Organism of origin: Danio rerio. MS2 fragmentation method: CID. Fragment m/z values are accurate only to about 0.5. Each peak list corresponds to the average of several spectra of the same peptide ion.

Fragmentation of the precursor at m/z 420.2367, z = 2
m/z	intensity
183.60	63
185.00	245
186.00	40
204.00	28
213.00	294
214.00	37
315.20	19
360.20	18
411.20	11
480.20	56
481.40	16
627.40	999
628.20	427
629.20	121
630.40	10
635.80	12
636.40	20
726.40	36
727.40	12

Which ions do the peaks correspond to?
a2+ 185.00, y2+ 204.00, b2+ 213.00, b3+ 360.20, y4+ 480.20, y4+ isotope 481.40, y5+ 627.40, b5+ 636.40, y6+ 726.40, y6+ isotope 727.40

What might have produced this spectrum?
IVFFEGK (confidence 0.98)